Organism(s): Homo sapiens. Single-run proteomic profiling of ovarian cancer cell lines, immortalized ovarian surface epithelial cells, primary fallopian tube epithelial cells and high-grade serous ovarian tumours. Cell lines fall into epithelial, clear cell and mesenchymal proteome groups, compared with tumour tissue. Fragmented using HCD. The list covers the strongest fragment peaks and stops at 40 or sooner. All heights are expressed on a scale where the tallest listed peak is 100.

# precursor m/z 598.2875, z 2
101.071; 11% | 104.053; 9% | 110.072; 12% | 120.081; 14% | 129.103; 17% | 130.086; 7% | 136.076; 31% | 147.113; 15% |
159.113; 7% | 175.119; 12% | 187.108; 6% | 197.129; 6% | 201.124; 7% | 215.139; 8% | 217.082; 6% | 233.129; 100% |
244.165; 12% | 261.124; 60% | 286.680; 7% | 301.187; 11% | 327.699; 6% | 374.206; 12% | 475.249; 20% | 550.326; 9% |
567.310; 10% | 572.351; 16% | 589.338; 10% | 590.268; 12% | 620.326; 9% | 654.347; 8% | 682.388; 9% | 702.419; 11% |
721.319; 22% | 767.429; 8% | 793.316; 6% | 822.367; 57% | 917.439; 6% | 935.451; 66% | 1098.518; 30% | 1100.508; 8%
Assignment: PYLTMDSSGPK
Reliability: 0.99
Other contenders: none in contention
Modifications: none
Precursor error: +1.1 ppm
Matched intensity: 70%
Backbone bonds with an ion: 8 of 10
Protein's organism: Homo sapiens
Observed mass: 1194.560 Da
Order not fixed by the main ion series: M5-D6
Identified fragments:
- 104.053: M immonium
- 129.103: y1-H2O+
- 130.086: y1-NH3+
- 136.076: Y immonium
- 147.113: y1+
- 197.129: int. LT-H2O
- 215.139: int. LT
- 233.129: a2+
- 244.165: y2+
- 261.124: b2+
- 301.187: y3+
- 374.206: b3+
- 475.249: b4+
- 721.319: b6+
- 822.367: y8+
- 917.439: y9-H2O+
- 935.451: y9+
- 1098.518: y10+